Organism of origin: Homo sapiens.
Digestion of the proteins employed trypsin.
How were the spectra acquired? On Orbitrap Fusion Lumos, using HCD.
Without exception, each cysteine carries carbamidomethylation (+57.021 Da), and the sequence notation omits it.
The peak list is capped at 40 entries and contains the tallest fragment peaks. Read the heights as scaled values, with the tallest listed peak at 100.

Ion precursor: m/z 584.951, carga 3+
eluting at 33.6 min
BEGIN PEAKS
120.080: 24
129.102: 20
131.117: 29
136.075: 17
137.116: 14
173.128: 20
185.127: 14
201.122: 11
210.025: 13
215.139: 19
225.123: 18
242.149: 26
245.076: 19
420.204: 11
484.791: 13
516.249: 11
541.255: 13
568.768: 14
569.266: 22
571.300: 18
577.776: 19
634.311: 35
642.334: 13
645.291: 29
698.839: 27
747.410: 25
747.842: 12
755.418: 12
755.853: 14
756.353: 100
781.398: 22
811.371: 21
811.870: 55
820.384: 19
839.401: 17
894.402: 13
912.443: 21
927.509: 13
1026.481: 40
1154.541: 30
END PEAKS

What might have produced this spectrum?
LQDEIQNMK[+8.0142]EEMAR[+10.0083]
Estimated probability: 99%
Next best: none

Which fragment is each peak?
185.127 = y1, 225.123 = b2-NH3, 242.149 = b2, 245.076 = int DE, 516.249 = y4, 568.768 = y9-H2O++, 569.266 = y9-NH3++, 577.776 = y9++, 634.311 = y10++, 645.291 = y5, 698.839 = y11++, 747.842 = y12-NH3++, 756.353 = y12++, 781.398 = y6, 811.371 = y13-H2O++, 811.870 = y13-NH3++, 820.384 = y13++, 912.443 = y7, 1026.481 = y8, 1154.541 = y9

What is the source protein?
Vimentin (VIM, P08670), residues 365 to 378.